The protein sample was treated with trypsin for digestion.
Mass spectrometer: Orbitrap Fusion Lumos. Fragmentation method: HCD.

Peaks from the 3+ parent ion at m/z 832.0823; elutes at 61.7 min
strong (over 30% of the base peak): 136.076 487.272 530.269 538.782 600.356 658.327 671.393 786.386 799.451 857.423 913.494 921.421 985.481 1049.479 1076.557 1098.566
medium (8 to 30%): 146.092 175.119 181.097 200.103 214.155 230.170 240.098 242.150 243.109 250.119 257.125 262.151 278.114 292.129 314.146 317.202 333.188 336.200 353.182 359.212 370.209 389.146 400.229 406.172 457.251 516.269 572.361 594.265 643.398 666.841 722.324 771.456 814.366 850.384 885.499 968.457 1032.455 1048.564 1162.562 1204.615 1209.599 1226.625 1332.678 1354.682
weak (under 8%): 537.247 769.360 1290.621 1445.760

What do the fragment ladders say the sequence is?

The precursor's neutral mass is 2493.225 Da, given m/z 832.0823 and charge 3+.

y series | from C-terminus | start H2O + H+ (19.018):
y1 175.119: +156.101 = R
y2 262.151: +87.032 = S
y3 333.188: +71.037 = A
y5 537.247: +204.059 = a gap, perhaps G + M(+15.99)
y6 594.265: +57.018 = G
y7 722.324: +128.059 = Q
y8 850.384: +128.060 = Q
y9 921.421: +71.037 = A
y10 1049.479: +128.058 = Q
y11 1162.562: +113.083 = L/I
y12 1290.621: +128.059 = Q
From the last y ion up to MH+: 1203.61 = an open gap

b ladder, read from the N-terminal end, beginning with a proton (1.007):
b1 359.212: +358.205 = E with the terminal +229.16
b2 487.272: +128.060 = Q
b3 600.356: +113.084 = L/I
b4 671.393: +71.037 = A
b5 799.451: +128.058 = Q
b6 913.494: +114.043 = N
b7 1076.557: +163.063 = Y
b8 1204.615: +128.058 = Q
b9 1332.678: +128.063 = Q
b10 1445.760: +113.082 = L/I

So far the sequence reads (+229.16)-EQLAQNYQQLQAQQG{204.059}ASR, with masses in place of the unread parts. I and L are not distinguished.

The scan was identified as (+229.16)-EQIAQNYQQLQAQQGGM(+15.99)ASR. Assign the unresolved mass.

204.059: GM(+15.99), 204.057 by calculation
Total: 2493.223 Da calculated, 2493.225 Da from the precursor.

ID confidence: 99%
Explained peaks: 136.076 [immonium Y]; 671.393 [b4]; 913.494 [b6]; 600.356 [b3]; 799.451 [b5]; 857.423 [y9-CH4SO]; 487.272 [b2]; 985.481 [y10-CH4SO]; 1076.557 [b7]; 1049.479 [y10]; 921.421 [y9]; 530.269 [y6-CH4SO]; 1098.566 [y11-CH4SO]; 658.327 [y7-CH4SO]; 786.386 [y8-CH4SO]; 1204.615 [b8]; 594.265 [y6]; 850.384 [y8]; 722.324 [y7]; 257.125 [int(QQ)]; 1226.625 [y12-CH4SO]; 572.361 [a3]; 175.119 [y1]; 230.170 [intact tag]; 1162.562 [y11]; 200.103 [int(AQ)]; 262.151 [y2]; 250.119 [int(NY-CO)]; 333.188 [y3]; 406.172 [int(QNY)]; 1332.678 [b9]; 885.499 [a6]; 292.129 [int(YQ)]; 359.212 [b1]; 243.109 [int(QN)]; 771.456 [a5]; 242.150 [int(QI)]; 1048.564 [a7]; 643.398 [a4]; 214.155 [int(QI-CO)]; 370.209 [int(QQL)]; 1032.455 [y10-NH3]; 1354.682 [y13-CH4SO]; 278.114 [int(NY)]; 314.146 [int(AQN)]; 537.247 [y5]; 1445.760 [b10]; 1290.621 [y12]